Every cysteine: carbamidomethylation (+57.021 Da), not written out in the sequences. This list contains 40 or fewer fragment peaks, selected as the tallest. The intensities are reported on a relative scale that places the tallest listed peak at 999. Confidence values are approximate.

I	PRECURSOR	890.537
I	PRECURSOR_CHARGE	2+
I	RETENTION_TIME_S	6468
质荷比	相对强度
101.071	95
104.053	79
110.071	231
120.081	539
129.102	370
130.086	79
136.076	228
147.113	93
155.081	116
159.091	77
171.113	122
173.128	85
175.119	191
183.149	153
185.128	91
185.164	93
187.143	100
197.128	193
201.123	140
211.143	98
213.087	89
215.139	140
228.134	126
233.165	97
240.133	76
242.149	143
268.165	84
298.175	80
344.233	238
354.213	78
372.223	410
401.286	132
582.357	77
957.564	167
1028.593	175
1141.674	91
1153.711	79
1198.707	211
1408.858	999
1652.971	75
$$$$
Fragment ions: y13 1408.858, b4 372.223, y11 1198.707, y1 175.119, y9 1028.593, y8 957.564, int. GLA 242.149, y3 401.286, Imm-Q 101.071, y10 1141.674, int. PLG 268.165, b4-18 354.213, b6 582.357
Proposed sequence: KGSVPLGLATVLQDLLR (good)
Formula: C80H142N22O23; Matched intensity: 42%; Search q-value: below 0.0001; Protein match: Charged multivesicular body protein 7 (CHMP7, Q8WUX9); Protein positions: 84-100; Taxon: Homo sapiens

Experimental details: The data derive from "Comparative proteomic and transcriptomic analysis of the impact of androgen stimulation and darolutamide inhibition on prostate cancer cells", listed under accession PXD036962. The sample was prepared from Homo sapiens. Proteolysis was carried out with trypsin. For these measurements the instrument was Q Exactive Plus and fragmentation was done by HCD.